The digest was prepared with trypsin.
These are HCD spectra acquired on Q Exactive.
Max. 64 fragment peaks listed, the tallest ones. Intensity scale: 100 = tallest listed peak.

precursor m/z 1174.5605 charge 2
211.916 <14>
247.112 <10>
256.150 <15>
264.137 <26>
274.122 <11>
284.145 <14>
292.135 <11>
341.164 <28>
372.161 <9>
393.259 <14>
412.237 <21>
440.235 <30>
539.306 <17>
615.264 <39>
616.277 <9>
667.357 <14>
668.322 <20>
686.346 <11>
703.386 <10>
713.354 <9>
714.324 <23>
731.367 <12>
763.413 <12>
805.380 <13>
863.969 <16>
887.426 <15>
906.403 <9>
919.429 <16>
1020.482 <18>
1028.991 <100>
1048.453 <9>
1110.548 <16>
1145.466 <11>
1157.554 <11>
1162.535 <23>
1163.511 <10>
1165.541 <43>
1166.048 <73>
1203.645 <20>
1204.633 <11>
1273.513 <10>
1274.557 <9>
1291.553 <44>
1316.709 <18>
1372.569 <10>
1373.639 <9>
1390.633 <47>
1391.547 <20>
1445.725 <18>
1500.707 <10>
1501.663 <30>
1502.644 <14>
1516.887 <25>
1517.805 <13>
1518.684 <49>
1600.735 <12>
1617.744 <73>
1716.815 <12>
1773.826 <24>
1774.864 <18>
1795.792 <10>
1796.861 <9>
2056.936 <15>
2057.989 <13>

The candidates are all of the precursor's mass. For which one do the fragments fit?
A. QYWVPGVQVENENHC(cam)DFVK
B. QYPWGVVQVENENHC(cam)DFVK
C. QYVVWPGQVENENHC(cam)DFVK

Selected: B, QYPWGVVQVENENHC(cam)DFVK.

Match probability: 0.99
Fragment ions:
256.150: PW-CO internal
264.137: a2
274.122: b2-H2O
284.145: PW internal
292.135: b2
341.164: PWG internal
372.161: b3-NH3
393.259: y3
440.235: PWGV internal
539.306: PWGVV internal
615.264: b5-NH3
668.322: y5
713.354: b6-H2O
714.324: b6-NH3
731.367: b6
805.380: y6
887.426: y15(2+)
919.429: y7
1020.482: y17-NH3(2+)
1028.991: y17(2+)
1048.453: y8
1145.466: y9-NH3
1165.541: parent-H2O(2+)
1166.048: parent-NH3(2+)
1273.513: y10-H2O
1291.553: y10
1372.569: y11-H2O
1390.633: y11
1501.663: y12-NH3
1518.684: y12
1600.735: y13-NH3
1617.744: y13
1716.815: y14
1773.826: y15
2056.936: y17